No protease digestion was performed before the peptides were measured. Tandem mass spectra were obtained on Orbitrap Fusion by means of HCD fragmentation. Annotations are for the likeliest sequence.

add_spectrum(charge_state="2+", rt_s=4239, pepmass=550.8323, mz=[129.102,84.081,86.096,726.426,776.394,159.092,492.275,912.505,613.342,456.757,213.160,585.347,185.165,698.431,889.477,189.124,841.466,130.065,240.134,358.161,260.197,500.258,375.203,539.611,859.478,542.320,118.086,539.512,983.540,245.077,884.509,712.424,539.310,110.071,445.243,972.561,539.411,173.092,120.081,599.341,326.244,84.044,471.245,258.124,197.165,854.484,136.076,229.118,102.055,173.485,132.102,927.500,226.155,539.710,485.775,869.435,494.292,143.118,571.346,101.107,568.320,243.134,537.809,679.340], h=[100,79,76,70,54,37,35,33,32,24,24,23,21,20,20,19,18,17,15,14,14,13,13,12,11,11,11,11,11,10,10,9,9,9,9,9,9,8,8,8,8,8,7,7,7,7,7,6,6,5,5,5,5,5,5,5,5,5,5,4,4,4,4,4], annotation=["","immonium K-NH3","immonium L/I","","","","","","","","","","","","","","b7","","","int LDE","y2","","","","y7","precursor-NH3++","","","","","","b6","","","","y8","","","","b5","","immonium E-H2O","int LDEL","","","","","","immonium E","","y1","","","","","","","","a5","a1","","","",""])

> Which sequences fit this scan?
KLDELLEKL
Estimated confidence: confident

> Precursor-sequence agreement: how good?
Since the calculated m/z is 550.8317, the error works out to +1.1 ppm.